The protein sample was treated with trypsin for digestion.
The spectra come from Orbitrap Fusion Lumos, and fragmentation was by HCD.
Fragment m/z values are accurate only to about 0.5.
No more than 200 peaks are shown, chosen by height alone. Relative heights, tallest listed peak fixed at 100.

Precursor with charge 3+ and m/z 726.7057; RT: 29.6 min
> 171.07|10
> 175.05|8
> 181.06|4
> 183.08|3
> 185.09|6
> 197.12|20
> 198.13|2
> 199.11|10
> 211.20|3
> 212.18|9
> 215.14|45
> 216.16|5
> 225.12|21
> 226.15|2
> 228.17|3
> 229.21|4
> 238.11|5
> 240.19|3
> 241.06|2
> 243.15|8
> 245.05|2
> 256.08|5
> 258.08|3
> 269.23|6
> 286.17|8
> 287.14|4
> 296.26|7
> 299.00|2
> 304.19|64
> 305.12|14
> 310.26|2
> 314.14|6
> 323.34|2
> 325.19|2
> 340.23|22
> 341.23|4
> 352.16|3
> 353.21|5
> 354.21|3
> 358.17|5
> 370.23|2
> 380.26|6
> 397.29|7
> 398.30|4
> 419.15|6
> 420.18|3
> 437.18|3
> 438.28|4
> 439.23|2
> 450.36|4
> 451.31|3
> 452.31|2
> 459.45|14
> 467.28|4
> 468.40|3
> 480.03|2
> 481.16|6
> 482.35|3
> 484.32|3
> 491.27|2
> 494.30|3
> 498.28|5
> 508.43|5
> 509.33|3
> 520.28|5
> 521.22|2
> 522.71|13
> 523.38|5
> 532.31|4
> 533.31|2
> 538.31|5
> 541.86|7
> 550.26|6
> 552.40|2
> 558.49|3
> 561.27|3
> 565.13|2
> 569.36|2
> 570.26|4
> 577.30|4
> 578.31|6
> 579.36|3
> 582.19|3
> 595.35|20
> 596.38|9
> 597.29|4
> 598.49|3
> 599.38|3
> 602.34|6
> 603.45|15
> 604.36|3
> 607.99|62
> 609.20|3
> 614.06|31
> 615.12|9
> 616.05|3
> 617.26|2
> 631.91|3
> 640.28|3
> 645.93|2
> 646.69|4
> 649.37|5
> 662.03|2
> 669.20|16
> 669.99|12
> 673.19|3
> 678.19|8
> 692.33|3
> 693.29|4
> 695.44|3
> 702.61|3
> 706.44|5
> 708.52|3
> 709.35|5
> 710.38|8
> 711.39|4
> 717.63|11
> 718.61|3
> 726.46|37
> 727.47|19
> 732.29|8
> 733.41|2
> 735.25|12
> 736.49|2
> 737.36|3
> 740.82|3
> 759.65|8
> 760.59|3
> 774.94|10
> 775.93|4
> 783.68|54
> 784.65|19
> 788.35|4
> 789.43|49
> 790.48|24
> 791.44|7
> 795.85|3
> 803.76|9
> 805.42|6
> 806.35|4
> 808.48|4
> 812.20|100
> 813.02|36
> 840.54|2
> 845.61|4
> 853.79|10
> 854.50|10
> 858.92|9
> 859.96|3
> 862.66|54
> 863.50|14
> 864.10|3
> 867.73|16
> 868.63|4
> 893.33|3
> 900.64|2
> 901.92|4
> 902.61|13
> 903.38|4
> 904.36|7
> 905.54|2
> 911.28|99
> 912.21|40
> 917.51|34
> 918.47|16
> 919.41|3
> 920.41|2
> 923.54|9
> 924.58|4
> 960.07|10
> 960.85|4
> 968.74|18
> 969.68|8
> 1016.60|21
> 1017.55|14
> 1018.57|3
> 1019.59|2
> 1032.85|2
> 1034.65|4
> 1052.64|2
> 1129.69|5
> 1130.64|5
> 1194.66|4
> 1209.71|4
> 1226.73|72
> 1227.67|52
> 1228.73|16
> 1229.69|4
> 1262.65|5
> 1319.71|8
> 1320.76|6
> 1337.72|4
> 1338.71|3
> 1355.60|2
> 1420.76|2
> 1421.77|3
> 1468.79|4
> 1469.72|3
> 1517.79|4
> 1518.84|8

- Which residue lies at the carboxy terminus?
  Residue: arginine (R).

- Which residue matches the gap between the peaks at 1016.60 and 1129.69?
  Gap of 113.09 observed, consistent with residue mass 113.08 for leucine or isoleucine (L/I).

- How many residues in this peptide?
  Peptide length = 20 residues.

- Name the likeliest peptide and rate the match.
  #1 ELDPTGPNQPIVKGEAIDER (confidence 0.99)

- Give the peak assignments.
  y15++ at 812.20, y17++ at 911.28, y11+ at 1226.73, y2+ at 304.19, y17+++ at 607.99, y14++ at 783.68, y16++ at 862.66, y11+ M+1 at 1227.67, y7+ at 789.43, a2+ at 215.14, y8+ at 917.51, y11++ at 614.06, y7+ M+1 at 790.48, b3-H2O+ at 340.23, y9+ at 1016.60, b2-H2O+ at 225.12, b6-H2O+ at 595.35, y18++ at 968.74, y8+ M+1 at 918.47, y5+ at 603.45, y8++ at 459.45, y9+ M+1 at 1017.55, y14+++ at 522.71, y13++ at 735.25, b6-H2O+ M+1 at 596.38, b2+ at 243.15, y2-H2O+ at 286.17, y12++ at 678.19, b7+ at 710.38, y3+ at 419.15, b5-H2O+ at 538.31, y10+ at 1129.69, b3+ at 358.17, b7+ M+1 at 711.39, y4+ at 532.31, y13+ at 1468.79, y5+ M+1 at 604.36, y13+ M+1 at 1469.72

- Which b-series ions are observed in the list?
  b2, b3 and b7.

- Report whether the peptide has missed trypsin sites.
  1, located after K13.